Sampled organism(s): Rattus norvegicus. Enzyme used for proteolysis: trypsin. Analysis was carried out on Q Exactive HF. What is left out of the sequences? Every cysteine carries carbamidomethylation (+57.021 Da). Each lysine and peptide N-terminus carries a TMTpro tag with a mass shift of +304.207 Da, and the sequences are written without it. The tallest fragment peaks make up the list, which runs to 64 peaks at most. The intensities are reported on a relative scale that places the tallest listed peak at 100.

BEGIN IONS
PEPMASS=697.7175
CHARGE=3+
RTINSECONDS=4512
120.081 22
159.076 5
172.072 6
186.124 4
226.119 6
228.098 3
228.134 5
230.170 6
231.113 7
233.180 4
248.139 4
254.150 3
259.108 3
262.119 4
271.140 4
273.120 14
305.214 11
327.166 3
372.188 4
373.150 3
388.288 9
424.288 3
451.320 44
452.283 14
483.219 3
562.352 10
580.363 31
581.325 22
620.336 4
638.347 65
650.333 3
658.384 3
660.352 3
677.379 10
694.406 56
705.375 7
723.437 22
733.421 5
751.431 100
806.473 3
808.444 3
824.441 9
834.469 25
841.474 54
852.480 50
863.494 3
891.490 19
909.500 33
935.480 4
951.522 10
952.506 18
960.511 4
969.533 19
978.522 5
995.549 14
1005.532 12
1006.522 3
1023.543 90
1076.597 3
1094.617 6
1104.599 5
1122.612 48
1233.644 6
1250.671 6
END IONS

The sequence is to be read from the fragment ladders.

The 3+ precursor at m/z 697.7175 corresponds to a neutral mass of 2090.131 Da.

y ladder, read from the C-terminal end, beginning with water plus a proton (19.018):
y1 451.320: +432.302 = K(+304.21)
y2 580.363: +129.043 = E
y3 694.406: +114.043 = N
y4 841.474: +147.068 = F
y5 969.533: +128.059 = Q
Interval from the last y ion to the full peptide (MH+): 1121.60 = an unread stretch

b ions: N-terminus first, starting mass one proton (1.007):
b1 452.283: +451.276 = F with the terminal +304.21
b2 581.325: +129.042 = E
b3 638.347: +57.022 = G
b4 751.431: +113.084 = L/I
b5 852.480: +101.049 = T
b6 909.500: +57.020 = G
b7 1023.543: +114.043 = N
b8 1122.612: +99.069 = V
b9 1250.671: +128.059 = Q

matched_peptide = FEGLTGNVQFNEK; calculated_mass = 2090.129 Da. The mass differences alone cannot distinguish L from I.

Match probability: 99%
Labelled peaks:
751.431	b4
1023.543	b7
638.347	b3
694.406	y3
841.474	y4
852.480	b5
1122.612	b8
451.320	y1
909.500	b6
580.363	y2
834.469	b5-H2O
581.325	b2
120.081	imm F
723.437	a4
891.490	b6-H2O
969.533	y5
952.506	y5-NH3
452.283	b1
273.120	int TGN
995.549	a7
1005.532	b7-H2O
305.214	whole tag
677.379	y3-NH3
562.352	y2-H2O
951.522	y5-H2O
824.441	y4-NH3
172.072	int GN
1094.617	a8
1250.671	b9
1233.644	b9-NH3
228.134	int VQ
1104.599	b8-H2O
733.421	b4-H2O
159.076	int TG
372.188	int TGNV
262.119	int FN
271.140	int GNV
620.336	y8 2+
424.288	a1
1006.522	b7-NH3